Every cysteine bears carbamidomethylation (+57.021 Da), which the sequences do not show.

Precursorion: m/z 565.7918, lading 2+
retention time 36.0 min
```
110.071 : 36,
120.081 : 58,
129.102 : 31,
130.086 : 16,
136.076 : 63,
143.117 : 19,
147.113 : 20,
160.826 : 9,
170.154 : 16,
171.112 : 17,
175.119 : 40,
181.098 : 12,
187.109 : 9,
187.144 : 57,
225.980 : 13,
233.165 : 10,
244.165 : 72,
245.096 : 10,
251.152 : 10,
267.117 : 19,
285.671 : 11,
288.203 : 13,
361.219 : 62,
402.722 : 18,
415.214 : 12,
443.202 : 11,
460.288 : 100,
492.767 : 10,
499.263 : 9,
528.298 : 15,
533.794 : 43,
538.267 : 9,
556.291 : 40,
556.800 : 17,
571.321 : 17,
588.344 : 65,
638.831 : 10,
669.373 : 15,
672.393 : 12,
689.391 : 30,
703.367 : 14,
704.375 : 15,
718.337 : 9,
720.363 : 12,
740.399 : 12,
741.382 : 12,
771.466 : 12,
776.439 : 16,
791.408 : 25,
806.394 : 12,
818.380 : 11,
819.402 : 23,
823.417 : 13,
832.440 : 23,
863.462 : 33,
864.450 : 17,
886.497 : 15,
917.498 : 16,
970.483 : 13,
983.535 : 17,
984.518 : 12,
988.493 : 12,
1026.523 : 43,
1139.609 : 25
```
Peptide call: M[Oxidation]PDVDISLPK, fairly high
Mods: oxidation on M1; Formula: C49H83N11O17S; Calculated monoisotopic mass: 1129.5689 Da; Mass error: +0.1 ppm; Cleavages seen: 6 of 9; Order not shown by the fragments: D5-L8
Ions assigned: y1-H2O 129.102; y1-NH3 130.086; y1 147.113; b2-CH4SO 181.098; y2 244.165; b2 245.096; p-CH4SO(2+) 533.794; y6 672.393; y7 771.466; b8-CH4SO 823.417; y8 886.497; y9 983.535

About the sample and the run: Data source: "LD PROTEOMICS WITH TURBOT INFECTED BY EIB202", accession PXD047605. Sample from Scophthalmus maximus. The sample: material: liver lipid droplets; time: 48 hours post-injection; treatment: PBS injection (control). Digest: trypsin. MS2 spectra: HCD, acquired on Q Exactive HF.